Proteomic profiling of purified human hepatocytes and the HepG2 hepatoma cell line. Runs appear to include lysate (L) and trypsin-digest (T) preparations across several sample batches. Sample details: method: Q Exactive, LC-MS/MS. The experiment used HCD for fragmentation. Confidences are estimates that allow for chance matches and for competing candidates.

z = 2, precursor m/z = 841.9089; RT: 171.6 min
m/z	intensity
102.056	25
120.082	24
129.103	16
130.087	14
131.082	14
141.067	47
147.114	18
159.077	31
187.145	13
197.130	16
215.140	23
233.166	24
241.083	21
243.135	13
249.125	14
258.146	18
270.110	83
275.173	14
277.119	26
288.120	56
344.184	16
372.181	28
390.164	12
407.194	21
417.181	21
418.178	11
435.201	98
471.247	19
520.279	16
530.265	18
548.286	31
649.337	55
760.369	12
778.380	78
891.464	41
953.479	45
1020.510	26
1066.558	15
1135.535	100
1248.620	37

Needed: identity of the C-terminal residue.
Lysine, K.

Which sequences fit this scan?
1. GTEFIDELETLC(cam)QK (prob. 99%)

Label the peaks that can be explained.
435.201 -> y3, 270.110 -> b3-H2O, 778.380 -> y6, 288.120 -> b3, 649.337 -> y5, 141.067 -> b2-H2O, 891.464 -> y7, 159.077 -> b2, 548.286 -> y4, 372.181 -> int ELE, 277.119 -> int EF, 1020.510 -> y8, 102.056 -> immonium E, 120.082 -> immonium F, 215.140 -> int TL, 417.181 -> b4-H2O, 471.247 -> int IDEL, 147.114 -> y1, 258.146 -> y2-NH3, 530.265 -> b5-H2O, 197.130 -> int TL-H2O, 129.103 -> y1-H2O, 344.184 -> int LET, 275.173 -> y2, 131.082 -> a2, 249.125 -> int EF-CO, 130.087 -> y1-NH3, 187.145 -> int TL-CO, 243.135 -> int EL, 760.369 -> y6-H2O, 418.178 -> y3-NH3

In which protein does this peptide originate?
Serine hydroxymethyltransferase, cytosolic (SHMT1, P34896), residues 85 to 98.

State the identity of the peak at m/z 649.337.
m/z 649.337 = y5; the last 5 residues (TLCQK), charge 1+.

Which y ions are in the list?
y1, y2, y3, y4, y5, y6, y7 and y8.

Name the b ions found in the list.
b2 and b3.